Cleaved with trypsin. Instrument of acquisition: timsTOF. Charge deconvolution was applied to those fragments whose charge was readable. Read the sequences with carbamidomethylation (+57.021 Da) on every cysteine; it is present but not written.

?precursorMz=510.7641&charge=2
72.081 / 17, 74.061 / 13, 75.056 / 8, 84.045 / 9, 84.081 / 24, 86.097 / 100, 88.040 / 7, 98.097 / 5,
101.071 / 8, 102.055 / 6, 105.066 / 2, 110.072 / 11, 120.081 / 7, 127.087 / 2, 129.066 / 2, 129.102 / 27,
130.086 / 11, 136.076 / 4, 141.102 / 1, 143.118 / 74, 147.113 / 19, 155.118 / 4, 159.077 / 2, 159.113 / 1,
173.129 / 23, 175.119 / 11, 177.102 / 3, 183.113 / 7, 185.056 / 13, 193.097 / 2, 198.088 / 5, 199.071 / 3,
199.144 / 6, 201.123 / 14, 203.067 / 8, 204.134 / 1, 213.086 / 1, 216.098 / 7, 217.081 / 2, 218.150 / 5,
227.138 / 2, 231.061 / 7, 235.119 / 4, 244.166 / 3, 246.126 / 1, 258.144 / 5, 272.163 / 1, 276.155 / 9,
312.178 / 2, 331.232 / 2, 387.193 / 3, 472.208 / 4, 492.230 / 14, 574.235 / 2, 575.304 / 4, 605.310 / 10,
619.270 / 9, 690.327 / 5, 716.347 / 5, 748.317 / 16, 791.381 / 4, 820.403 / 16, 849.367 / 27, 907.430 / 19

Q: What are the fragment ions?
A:
147.113: y1 +K
276.155: y2 +E
492.230: y4 +SE
605.310: y5 +L
820.403: y7 +SQ
907.430: y8 +S
201.123: b2 +LS
129.102: y1-H2O
130.086: y1-NH3
258.144: y2-H2O
716.347: y6-NH3
183.113: b2-H2O
173.129: a2
84.045: immonium E-H2O
84.081: immonium K-NH3
86.097: immonium L/I
101.071: immonium Q
102.055: immonium E

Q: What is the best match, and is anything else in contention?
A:
* LSSQLSEEK	0.99

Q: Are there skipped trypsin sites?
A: No missed sites.

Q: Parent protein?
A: Protein LYRIC (Mtdh, Q80WJ7), residues 292 to 300.